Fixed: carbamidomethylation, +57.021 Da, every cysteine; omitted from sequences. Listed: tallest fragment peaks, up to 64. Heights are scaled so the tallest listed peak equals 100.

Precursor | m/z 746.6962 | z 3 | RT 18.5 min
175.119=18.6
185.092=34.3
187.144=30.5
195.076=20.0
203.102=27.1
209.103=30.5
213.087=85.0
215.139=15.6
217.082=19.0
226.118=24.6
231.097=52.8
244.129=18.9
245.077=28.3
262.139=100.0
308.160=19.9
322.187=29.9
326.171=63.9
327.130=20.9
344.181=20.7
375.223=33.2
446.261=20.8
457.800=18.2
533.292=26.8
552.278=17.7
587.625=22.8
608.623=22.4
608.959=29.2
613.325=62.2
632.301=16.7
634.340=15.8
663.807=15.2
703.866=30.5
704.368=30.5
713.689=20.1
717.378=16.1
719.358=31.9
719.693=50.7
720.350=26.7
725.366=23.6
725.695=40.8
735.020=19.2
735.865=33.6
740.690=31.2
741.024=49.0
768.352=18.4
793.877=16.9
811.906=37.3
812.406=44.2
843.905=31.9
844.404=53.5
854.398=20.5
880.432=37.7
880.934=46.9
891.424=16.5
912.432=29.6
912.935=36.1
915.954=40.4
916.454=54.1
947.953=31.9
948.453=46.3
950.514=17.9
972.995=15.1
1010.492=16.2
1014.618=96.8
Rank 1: ETIAHTDDRFASIM[Oxidation]TSALDK
Chance of being right: 99%
Theoretical neutral mass: 2237.0634 Da; Cleavages seen: 10 of 19; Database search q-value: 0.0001
Peak labels: y2 = 262.139, y3 = 375.223, y4 = 446.261, y5 = 533.292, y6 = 634.340, y13²⁺ = 735.865, y15²⁺ = 843.905, y16²⁺ = 912.432, y17²⁺ = 947.953, y17³⁺ = 632.301, b2 = 231.097, b3 = 344.181, b5 = 552.278, b7 = 768.352, y2-H2O = 244.129, y7-CH4SO = 717.378, y13-CH4SO²⁺ = 703.866, y15-CH4SO²⁺ = 811.906, y16-CH4SO²⁺ = 880.432, y17-CH4SO²⁺ = 915.954, b2-H2O = 213.087, b3-H2O = 326.171, b12-H2O²⁺ = 663.807, b13-H2O²⁺ = 720.350, a2 = 203.102, parent-CH4SO³⁺ = 725.366, parent-H2O³⁺ = 740.690, parent-NH3³⁺ = 741.024, int(IAH) = 322.187, y13-CH4SO²⁺ M+1 = 704.368, parent-CH4SO³⁺ M+1 = 725.695, y15-CH4SO²⁺ M+1 = 812.406, y15²⁺ M+1 = 844.404, y16-CH4SO²⁺ M+1 = 880.934, y16²⁺ M+1 = 912.935, y17-CH4SO²⁺ M+1 = 916.454, y17²⁺ M+1 = 948.453

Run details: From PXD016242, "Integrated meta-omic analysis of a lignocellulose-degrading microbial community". Sample conditions: organism: SEM1b microbial consortium (Ruminiclostridium thermocellum, Coprothermobacter proteolyticus, Methanothermobacter thermautotrophicus and others); material: cells from culture; medium: spruce cellulose medium; time: 13 h. Digested with trypsin. Measured on Q Exactive (HCD).